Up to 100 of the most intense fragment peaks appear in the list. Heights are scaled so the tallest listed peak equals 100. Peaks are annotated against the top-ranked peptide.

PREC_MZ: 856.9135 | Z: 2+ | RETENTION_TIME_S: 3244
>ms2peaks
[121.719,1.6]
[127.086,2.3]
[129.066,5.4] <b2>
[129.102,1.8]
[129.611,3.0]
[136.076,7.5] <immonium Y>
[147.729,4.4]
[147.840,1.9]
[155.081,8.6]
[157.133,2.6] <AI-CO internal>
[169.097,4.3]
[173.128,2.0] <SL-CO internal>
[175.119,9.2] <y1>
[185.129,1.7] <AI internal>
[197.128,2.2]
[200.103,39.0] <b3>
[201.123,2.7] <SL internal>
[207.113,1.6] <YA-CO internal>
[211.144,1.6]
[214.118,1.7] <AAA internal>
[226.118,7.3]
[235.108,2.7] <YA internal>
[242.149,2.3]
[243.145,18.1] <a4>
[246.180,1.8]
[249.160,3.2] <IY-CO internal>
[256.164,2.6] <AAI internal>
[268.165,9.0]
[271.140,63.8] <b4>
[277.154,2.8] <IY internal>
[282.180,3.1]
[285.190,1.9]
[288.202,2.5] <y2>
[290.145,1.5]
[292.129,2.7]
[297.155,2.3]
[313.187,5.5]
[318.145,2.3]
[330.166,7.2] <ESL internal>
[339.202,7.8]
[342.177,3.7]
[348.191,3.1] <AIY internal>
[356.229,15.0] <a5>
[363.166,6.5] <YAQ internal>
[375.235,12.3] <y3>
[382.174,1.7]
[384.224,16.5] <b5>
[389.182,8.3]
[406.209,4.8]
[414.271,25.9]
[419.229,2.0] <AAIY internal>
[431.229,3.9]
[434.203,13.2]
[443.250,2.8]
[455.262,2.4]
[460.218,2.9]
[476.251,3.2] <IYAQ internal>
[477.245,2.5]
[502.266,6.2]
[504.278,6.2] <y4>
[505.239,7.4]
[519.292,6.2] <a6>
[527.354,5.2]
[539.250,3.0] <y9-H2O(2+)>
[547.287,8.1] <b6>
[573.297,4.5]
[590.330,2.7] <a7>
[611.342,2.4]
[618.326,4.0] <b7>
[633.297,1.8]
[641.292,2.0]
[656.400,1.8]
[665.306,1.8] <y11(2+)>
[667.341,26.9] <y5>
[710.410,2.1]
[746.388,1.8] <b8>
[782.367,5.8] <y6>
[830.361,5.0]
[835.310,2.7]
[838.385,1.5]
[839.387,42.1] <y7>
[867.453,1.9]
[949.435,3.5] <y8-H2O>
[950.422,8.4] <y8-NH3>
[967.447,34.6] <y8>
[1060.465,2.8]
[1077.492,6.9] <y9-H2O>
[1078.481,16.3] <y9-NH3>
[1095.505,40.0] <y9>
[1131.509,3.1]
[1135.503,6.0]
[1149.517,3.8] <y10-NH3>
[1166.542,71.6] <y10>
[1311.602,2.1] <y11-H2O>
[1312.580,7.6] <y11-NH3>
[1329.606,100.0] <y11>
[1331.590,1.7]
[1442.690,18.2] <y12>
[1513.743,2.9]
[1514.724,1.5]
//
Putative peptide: GAAAIYAQQGDYESLR (0.99)
Calculated mass: 1711.8166 Da
Error: -2.4 ppm
Explained intensity: 75%
Cleavages seen: 14 of 15
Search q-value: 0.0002
Protein match: Uncharacterized protein (PBR_1042, D8DSW1)
Organism: Segatella baroniae
Precursor neutral mass: 1711.812 Da
Order not fixed by the main ion series: G1-A2

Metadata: organism=Segatella baroniae B14. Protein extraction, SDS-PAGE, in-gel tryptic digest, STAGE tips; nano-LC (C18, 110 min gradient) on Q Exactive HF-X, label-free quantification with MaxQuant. Recorded for this sample: strain: B14; material: cells; medium: M2-B. enzyme=trypsin. The data were collected using HCD fragmentation.